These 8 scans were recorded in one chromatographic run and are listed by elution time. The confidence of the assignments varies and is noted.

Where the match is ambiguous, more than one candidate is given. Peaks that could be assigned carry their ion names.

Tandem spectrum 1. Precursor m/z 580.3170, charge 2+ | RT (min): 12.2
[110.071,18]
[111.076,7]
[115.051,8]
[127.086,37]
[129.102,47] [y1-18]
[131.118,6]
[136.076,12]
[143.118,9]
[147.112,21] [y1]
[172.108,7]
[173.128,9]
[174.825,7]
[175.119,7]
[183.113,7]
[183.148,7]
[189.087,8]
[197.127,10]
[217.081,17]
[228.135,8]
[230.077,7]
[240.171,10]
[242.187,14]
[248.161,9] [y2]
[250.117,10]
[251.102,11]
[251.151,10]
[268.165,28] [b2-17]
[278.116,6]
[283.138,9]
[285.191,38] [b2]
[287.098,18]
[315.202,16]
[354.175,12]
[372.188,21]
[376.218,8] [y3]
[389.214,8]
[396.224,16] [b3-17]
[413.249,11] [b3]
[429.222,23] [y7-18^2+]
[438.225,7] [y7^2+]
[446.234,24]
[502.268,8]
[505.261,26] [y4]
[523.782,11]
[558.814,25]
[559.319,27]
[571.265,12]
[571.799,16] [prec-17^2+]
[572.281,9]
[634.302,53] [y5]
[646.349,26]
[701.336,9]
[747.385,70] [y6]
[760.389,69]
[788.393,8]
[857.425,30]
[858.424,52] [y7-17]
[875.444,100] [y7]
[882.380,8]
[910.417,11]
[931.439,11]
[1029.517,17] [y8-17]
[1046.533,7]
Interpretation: LK[Carbamyl]QIEEQTK
Confidence: probable

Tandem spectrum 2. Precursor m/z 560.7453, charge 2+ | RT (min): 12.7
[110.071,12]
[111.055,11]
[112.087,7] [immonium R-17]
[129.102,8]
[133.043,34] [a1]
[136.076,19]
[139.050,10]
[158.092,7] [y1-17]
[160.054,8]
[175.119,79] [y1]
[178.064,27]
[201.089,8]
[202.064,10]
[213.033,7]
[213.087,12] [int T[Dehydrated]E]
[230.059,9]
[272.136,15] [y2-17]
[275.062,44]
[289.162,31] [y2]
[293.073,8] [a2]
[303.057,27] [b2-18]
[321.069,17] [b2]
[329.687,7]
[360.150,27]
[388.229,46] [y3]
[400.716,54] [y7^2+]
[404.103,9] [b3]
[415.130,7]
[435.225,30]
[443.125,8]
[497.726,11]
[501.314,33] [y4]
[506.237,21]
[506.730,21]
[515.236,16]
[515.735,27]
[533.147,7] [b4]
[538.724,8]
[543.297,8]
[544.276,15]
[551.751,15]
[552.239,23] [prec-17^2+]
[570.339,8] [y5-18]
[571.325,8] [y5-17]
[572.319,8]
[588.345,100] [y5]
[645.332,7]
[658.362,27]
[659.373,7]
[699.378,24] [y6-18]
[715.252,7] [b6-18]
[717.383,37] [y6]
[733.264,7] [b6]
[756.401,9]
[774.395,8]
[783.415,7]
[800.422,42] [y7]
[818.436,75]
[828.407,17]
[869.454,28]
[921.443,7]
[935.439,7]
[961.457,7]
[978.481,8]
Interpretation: C[Carbamidomethyl]C[Carbamidomethyl]T[Dehydrated]ESLVNR
Confidence: probable

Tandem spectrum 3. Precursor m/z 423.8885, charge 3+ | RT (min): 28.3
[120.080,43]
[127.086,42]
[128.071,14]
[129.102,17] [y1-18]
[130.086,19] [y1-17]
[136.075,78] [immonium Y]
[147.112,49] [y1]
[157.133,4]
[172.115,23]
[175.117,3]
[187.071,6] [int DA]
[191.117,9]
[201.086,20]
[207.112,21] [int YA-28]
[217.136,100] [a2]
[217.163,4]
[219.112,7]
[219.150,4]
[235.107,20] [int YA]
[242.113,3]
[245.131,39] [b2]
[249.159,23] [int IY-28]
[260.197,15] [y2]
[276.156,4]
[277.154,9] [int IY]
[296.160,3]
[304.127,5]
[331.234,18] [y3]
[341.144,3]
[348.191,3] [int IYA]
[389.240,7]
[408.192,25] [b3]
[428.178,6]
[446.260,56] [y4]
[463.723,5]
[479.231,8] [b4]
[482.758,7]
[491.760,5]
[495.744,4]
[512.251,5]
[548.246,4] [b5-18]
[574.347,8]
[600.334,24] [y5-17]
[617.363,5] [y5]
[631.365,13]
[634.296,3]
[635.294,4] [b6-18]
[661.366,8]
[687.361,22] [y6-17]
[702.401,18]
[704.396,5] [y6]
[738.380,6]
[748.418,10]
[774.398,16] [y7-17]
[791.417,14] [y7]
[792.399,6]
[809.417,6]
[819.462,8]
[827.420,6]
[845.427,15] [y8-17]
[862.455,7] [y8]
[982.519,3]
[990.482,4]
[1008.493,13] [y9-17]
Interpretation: MIYASSK[Carbamyl]DAIK
Confidence: probable

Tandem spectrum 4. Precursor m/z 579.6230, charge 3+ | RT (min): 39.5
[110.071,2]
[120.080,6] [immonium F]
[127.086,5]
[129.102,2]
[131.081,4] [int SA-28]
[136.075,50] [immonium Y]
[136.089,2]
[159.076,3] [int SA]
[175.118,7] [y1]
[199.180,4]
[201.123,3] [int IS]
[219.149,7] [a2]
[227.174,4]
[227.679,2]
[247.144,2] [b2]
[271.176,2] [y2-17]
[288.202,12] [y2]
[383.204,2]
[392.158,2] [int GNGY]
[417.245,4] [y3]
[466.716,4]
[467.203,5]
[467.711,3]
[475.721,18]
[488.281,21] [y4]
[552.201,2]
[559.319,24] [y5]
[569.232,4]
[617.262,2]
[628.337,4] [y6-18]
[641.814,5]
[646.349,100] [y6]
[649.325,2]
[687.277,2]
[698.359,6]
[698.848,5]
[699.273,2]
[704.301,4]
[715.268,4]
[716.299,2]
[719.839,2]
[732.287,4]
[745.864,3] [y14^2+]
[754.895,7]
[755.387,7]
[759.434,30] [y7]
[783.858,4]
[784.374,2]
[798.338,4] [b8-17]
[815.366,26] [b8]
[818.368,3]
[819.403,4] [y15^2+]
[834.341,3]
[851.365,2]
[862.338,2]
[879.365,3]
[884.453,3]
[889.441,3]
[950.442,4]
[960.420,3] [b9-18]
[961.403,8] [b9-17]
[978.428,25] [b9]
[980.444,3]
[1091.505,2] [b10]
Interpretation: VFDKD[Dehydrated]GNGYISAAELR
Confidence: uncertain
Lower-ranked matches: VFD[Dehydrated]KDGNGYISAAELR, uncertain
The doubt is over which residue is modified.

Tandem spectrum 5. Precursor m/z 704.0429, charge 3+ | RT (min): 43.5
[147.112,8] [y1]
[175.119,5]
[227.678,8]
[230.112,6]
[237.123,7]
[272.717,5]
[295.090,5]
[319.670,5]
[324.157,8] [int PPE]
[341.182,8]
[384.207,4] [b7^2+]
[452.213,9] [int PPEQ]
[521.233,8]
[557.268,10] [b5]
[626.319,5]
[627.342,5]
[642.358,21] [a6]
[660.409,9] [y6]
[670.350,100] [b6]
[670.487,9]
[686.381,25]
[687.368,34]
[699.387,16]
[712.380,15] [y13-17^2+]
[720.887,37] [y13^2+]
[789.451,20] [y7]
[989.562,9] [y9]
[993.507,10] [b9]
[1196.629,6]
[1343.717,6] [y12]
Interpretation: DREVGIPPEQSLETAK[Carbamyl]AVK
Confidence: outside chance

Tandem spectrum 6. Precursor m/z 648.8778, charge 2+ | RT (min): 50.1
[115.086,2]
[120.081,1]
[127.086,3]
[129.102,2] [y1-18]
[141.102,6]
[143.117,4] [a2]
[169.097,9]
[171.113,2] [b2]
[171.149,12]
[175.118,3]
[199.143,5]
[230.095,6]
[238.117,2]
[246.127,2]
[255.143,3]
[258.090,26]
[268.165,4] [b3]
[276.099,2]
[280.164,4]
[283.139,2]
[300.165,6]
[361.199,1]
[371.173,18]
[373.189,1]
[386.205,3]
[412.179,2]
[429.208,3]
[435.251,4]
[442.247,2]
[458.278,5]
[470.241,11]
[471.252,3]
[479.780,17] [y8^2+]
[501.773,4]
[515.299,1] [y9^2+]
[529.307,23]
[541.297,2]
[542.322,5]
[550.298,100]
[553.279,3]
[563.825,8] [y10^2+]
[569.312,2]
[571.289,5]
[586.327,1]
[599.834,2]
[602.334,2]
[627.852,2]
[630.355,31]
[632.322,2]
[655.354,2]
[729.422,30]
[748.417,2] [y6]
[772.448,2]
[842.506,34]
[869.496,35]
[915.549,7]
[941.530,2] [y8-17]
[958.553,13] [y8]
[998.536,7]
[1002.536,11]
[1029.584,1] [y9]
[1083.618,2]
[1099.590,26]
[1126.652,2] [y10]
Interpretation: GLPAPIEK[Carbamyl]TISK
Confidence: outside chance
Lower-ranked matches: GLPAPIEKTISK[Carbamyl], outside chance
The doubt is over which residue is modified.

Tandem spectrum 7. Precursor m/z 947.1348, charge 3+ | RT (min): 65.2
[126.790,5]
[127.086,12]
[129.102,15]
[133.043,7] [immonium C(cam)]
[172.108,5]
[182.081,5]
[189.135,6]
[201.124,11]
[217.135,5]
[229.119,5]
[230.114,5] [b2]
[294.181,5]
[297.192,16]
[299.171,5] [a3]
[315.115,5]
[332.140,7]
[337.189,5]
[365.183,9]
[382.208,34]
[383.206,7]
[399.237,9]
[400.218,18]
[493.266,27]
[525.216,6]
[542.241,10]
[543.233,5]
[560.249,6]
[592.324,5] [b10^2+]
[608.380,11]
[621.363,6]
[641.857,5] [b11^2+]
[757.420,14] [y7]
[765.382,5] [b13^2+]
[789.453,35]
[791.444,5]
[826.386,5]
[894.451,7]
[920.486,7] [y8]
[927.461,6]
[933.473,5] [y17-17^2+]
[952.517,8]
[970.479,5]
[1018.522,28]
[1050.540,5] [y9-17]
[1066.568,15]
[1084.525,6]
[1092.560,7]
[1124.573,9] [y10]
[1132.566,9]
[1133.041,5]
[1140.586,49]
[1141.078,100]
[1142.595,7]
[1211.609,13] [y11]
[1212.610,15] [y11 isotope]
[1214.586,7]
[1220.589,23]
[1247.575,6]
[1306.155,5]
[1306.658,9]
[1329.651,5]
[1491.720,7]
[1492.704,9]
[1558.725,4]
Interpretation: TQPLQHHN[Deamidated]LLVC[Carbamidomethyl]SVSGFYPGSIEVR
Confidence: favoured
Lower-ranked matches: TQPLQ[Deamidated]HHNLLVC[Carbamidomethyl]SVSGFYPGSIEVR, outside chance
The doubt is over which residue is modified.

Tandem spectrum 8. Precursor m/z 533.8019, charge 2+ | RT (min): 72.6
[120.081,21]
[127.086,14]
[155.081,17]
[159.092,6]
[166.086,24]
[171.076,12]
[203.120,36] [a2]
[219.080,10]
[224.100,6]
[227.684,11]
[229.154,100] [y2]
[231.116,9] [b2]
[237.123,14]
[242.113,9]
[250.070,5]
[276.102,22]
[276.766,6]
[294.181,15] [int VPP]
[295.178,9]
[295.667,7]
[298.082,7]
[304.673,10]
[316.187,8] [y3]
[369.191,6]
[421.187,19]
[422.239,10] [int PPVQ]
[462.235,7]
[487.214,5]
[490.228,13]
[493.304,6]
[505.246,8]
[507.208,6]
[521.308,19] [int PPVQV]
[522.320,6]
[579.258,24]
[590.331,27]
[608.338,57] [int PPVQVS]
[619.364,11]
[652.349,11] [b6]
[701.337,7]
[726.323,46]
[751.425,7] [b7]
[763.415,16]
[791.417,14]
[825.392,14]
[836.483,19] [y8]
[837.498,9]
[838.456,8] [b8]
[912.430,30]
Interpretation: MVPPVQVSPL
Confidence: uncertain

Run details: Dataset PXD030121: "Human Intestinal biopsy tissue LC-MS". Sampled organism(s): Homo sapiens. Proteomic analysis of colon biopsy tissue from ulcerative colitis patients, comparing responders and non-responders to infliximab, and severe versus mild disease without infliximab history. The aim is to identify candidate drug targets and predictors of non-response to infliximab. Sample conditions: material: colon biopsy tissue; clinical group: severe ulcerative colitis; treatment: none (no infliximab history). Proteins were cut into peptides with trypsin. The fragmentation method was HCD, and the measurements were made on Orbitrap Exploris 480.